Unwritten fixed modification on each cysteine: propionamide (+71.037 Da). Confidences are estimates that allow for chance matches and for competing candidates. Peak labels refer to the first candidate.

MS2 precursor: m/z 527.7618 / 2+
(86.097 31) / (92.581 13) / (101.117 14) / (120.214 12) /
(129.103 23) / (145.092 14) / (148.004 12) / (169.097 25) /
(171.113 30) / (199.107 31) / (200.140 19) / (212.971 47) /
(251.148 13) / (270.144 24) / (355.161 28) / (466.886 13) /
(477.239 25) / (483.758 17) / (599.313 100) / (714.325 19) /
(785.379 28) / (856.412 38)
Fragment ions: y5 = 599.313, y7 +AD = 785.379, y8 +A = 856.412, y9^2 +P = 477.239, b2 +TP = 199.107, b3 +A = 270.144, a2 = 171.113, int(PA) = 169.097, int(PAAD) = 355.161
Proposed peptides:
  TPAADPETPR (90%)
Modified residues: none; Theoretical neutral mass: 1053.5091 Da; Error: -0.0 ppm; Intensity explained: 57%; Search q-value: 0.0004; Measured neutral mass: 1053.509 Da; Residues the ladder does not order: A4-D5, P6-R10

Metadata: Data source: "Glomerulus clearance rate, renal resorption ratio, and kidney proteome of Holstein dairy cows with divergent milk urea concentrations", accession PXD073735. The sample under study is from Bos taurus. Sample details: strain: German Holstein; material: kidney cortex and medulla; medium: total mixed ration, 15% crude protein. The enzyme used for digestion was trypsin. Measurements were performed with Q Exactive HF as the instrument.